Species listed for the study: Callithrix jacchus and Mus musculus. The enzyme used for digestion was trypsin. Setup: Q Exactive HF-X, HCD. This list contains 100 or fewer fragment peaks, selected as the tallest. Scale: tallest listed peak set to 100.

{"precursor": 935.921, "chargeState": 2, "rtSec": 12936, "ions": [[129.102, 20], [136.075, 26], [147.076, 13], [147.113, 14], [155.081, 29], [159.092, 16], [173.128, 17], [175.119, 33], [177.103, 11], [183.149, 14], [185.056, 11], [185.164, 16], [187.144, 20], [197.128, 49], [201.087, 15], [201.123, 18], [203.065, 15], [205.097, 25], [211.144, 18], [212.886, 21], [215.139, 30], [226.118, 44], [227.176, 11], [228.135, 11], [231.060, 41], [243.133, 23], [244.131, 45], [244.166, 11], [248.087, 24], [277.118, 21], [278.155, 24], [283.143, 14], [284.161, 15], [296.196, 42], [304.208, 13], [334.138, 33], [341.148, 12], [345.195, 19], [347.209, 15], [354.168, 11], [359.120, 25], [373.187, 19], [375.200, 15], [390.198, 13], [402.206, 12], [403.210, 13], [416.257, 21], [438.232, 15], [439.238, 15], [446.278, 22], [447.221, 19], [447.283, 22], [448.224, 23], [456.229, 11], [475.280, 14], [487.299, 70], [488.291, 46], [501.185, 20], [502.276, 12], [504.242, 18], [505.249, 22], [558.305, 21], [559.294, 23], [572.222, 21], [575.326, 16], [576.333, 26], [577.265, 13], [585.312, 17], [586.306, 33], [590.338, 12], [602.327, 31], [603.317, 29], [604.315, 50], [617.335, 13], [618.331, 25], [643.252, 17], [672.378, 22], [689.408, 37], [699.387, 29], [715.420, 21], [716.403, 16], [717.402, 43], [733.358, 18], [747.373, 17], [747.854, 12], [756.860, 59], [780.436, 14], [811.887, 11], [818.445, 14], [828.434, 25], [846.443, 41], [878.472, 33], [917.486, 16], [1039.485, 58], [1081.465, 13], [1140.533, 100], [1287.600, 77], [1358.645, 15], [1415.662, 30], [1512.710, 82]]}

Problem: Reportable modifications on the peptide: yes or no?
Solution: Yes, it bears carboxymethylation on C9.

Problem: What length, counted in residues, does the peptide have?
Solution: Length: 17 residues.

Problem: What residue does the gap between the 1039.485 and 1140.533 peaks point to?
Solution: Observed 101.048, residue mass 101.048, matched to threonine (T).

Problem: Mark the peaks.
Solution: y(1)+ 175.119, y(4)+ 416.257, y(5)+ 487.299, y(6)+ 602.327, y(8)+ 878.472, y(9)+ 1039.485, y(10)+ 1140.533, y(11)+ 1287.600, y(12)+ 1358.645, y(13)+ 1415.662, y(14)+ 1512.710, y(14)++ 756.860, b(2)+ 231.060, b(3)+ 359.120, y(14)-H2O++ 747.854, y(15)-H2O++ 811.887, a(2)+ 203.065, int(PGA) 226.118, int(DQP) 341.148, int(PGAF) 373.187, Imm-Y 136.075

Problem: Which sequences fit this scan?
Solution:
  DDQPGAFTC(cm)YLDAGLAR (0.99)

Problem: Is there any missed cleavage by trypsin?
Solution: None.

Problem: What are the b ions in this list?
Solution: b2 and b3.

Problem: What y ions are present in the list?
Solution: y1, y4, y5, y6, y8, y9, y10, y11, y12, y13 and y14.